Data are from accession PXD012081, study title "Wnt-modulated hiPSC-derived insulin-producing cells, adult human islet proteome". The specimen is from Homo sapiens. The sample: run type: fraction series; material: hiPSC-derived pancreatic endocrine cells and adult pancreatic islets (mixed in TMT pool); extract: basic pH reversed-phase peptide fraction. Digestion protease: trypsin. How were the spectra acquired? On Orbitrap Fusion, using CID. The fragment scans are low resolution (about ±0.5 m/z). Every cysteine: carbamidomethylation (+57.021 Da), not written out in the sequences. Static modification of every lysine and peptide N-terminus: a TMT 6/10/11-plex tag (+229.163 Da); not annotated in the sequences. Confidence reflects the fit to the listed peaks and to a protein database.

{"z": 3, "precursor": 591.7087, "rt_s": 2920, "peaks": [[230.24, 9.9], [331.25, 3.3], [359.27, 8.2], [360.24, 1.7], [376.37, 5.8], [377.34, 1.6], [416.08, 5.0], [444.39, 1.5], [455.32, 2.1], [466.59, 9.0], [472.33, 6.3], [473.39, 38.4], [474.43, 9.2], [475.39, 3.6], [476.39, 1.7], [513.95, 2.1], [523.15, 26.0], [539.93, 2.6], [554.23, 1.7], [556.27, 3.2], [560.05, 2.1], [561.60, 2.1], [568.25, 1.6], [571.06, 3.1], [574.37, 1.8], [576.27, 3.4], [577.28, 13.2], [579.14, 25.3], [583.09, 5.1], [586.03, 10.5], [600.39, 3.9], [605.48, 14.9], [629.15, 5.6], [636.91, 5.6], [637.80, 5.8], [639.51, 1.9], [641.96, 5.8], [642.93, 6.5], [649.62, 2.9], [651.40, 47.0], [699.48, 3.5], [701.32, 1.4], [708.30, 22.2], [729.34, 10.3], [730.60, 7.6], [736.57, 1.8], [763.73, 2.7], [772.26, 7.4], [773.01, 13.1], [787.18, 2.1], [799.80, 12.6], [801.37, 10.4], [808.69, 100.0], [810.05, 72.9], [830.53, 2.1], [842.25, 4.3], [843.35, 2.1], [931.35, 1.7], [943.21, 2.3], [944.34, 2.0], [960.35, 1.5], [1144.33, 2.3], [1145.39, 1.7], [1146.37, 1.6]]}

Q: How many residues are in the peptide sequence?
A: A total of 9 residues.

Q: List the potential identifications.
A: ELQELTKPK, high, 99%

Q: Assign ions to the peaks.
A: y1 +K 376.37, y2 +P 473.39, y3 +K 830.53, y4^2 +T 466.59, y5^2 +L 523.15, y8^2 +LQE 708.30, b1 +E 359.27, b3 +LQ 600.39, b4 +E 729.34, y5-H2O^2 513.95, b7-H2O^2 641.96, a1 331.25, parent-H2O^3 586.03, b1 13C 360.24, y1 13C 377.34, y2 13C 474.43

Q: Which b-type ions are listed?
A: b1, b3 and b4.

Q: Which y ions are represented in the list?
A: y1, y2, y3, y4, y5 and y8.

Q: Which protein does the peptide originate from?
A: Transmembrane protein 169 (TMEM169, Q96HH4), residues 128 to 136.